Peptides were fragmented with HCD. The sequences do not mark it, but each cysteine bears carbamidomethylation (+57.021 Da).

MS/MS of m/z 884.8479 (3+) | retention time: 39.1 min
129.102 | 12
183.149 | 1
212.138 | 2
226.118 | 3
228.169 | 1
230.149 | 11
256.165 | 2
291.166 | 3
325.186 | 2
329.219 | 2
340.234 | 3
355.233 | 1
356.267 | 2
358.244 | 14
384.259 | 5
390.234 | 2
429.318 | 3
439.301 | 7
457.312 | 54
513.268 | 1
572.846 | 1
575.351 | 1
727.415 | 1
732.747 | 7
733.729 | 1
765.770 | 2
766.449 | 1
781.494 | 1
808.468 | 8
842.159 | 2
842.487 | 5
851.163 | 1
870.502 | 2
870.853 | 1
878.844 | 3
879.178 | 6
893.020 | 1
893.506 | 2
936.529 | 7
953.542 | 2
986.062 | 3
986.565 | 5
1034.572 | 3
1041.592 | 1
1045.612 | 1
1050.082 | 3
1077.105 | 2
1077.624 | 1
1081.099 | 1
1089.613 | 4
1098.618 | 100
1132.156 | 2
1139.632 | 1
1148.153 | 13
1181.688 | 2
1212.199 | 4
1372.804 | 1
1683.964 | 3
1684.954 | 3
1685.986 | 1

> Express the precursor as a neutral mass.
The value is 2651.522 Da, the product of (m/z − 1.00728) and 3.

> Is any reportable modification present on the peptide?
The answer is no.

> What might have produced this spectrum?
TKKVPQVSTPTLVEVSRNLGKVGSK, near certain

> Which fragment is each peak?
{"1098.62": "y21^2", "457.31": "b4", "358.24": "b3", "1148.15": "y22^2", "129.10": "y1-H2O", "230.15": "b2", "808.47": "y23^3", "936.53": "y18^2", "439.30": "b4-H2O", "879.18": "p-NH3^3", "986.57": "y19^2 isotope", "842.49": "y16^2", "1089.61": "y21-H2O^2", "1212.20": "y23^2", "429.32": "a4", "986.06": "y19^2", "291.17": "y3", "1050.08": "y20^2", "878.84": "p-H2O^3", "1684.95": "y16 isotope", "226.12": "PQ internal", "1683.96": "y16", "340.23": "b3-H2O", "325.19": "VPQ internal", "390.23": "y4", "356.27": "KKV internal", "212.14": "b2-H2O", "1132.16": "b21^2", "765.77": "y22^3", "1181.69": "b22^2", "572.85": "y11^2", "1139.63": "y22-NH3^2", "513.27": "PQVST internal", "893.02": "y17^2", "781.49": "b7", "1045.61": "y10", "228.17": "KV internal", "575.35": "y6", "851.16": "y24^3"}